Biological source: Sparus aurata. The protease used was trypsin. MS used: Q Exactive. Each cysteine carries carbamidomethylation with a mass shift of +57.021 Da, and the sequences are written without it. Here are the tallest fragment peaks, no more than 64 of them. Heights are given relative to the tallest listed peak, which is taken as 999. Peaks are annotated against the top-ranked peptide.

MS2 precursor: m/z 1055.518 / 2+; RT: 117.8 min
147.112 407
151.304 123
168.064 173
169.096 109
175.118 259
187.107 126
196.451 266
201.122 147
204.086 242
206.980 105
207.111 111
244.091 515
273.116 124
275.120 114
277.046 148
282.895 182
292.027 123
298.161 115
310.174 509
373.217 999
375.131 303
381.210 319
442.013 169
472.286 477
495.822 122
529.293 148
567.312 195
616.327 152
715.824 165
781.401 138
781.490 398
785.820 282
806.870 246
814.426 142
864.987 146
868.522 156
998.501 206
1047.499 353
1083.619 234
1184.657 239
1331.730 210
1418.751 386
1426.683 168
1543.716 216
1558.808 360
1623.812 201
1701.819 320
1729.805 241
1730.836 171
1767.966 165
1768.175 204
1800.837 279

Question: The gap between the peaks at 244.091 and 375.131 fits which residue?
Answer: Measured gap 131.040 versus residue mass 131.040: a match to methionine (M).

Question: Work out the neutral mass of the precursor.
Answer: 2109.021 Da [(m/z − 1.00728) × 2].

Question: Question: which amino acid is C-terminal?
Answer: Arginine, R.

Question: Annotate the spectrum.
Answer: 175.118 = y1, 373.217 = y3, 472.286 = y4, 781.490 = y7, 868.522 = y8, 1083.619 = y10, 1184.657 = y11, 1331.730 = y12, 1418.751 = y13, 244.091 = b2, 375.131 = b3, 1558.808 = y15-CH4SO

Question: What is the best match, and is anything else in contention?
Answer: ENMIGM(ox)SFTNTSPLVVPTR
Probability correct: 99%
Not ruled out: -

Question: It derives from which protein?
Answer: Uncharacterized oxidoreductase YjmC-like (LOC115587339, A0A671UD72), residues 133 to 151.

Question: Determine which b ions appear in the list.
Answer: b2 and b3.

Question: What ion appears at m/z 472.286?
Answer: Assignment for m/z 472.286: y4, i.e. the last 4 residues (VPTR), charge 1+.